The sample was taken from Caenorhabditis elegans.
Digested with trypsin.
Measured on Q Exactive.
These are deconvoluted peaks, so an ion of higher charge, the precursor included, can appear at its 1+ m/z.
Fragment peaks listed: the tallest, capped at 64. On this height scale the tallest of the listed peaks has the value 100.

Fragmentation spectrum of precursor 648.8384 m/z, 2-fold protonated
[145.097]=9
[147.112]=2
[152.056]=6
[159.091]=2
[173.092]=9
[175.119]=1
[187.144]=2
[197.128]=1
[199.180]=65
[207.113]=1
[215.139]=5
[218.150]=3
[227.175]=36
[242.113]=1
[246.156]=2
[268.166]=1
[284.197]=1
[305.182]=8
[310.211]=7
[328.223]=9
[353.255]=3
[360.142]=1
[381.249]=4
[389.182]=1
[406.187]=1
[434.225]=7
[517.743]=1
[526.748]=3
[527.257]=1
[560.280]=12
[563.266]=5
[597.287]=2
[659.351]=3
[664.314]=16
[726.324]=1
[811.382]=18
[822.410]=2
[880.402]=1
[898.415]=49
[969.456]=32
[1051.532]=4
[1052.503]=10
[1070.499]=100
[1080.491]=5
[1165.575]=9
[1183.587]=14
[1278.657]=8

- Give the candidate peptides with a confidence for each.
  ILTASFTEESAK
Confidence: almost certain, 99%
Next best: none in contention

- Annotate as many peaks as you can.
  145.097 int TA-CO, 147.112 y(1), 173.092 int TA, 187.144 int LT-CO, 197.128 int LT-H2O, 199.180 a(2), 215.139 int LT, 218.150 y(2), 227.175 b(2), 305.182 y(3), 310.211 b(3)-H2O, 328.223 b(3), 360.142 int TEE, 381.249 b(4)-H2O, 434.225 y(4), 526.748 y(10)-H2O 2+, 563.266 y(5), 664.314 y(6), 811.382 y(7), 880.402 y(8)-H2O, 898.415 y(8), 969.456 y(9), 1070.499 y(10), 1165.575 y(11)-H2O, 1183.587 y(11)

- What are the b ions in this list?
  b2 and b3.

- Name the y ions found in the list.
  y1, y2, y3, y4, y5, y6, y7, y8, y9, y10 and y11.

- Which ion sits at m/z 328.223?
  The peak at m/z 328.223 is assigned to b(3), which represents the first 3 residues (ILT), charge 1+.